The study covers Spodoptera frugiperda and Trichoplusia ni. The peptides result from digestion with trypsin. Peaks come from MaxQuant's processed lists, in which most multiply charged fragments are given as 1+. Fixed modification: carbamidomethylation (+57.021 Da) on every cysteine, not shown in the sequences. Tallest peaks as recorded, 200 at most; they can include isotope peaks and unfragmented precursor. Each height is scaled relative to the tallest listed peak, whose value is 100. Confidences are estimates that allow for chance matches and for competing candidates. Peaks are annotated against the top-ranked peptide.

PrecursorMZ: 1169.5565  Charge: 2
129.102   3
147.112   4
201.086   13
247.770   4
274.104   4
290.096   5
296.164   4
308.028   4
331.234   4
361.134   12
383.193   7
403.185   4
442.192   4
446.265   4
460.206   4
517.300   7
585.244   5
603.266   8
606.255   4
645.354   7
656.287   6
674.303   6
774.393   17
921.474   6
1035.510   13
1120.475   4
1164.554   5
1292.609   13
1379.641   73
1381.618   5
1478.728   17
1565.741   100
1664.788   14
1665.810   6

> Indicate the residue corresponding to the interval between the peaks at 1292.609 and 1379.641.
For a gap of 87.032, the match is serine (S), with residue mass 87.032.

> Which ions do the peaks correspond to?
1565.741: y14
1379.641: y12
1478.728: y13
774.393: y7
1664.788: y15
201.086: b2
1035.510: y9
1292.609: y11
361.134: internal SSDA
603.266: b6
517.300: y5
383.193: b4-H2O
645.354: y6
656.287: b7-H2O
674.303: b7
921.474: y8
585.244: b6-H2O
290.096: internal SSD
331.234: y3
296.164: b3-H2O
147.112: y1
446.265: y4
274.104: internal SDA
403.185: internal LSSD
129.102: y1-H2O

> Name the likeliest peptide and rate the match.
EALSSDAVSVSEQNFEQADALK
Assignment confidence: 0.99

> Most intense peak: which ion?
The peak at m/z 1565.741 is y14: the last 14 residues (SVSEQNFEQADALK), charge 1+.

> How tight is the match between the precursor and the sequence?
Calculation gives m/z 1169.5559, hence an error of +0.5 ppm.

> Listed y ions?
y1, y3, y4, y5, y6, y7, y8, y9, y11, y12, y13, y14 and y15.

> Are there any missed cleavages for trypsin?
No, none.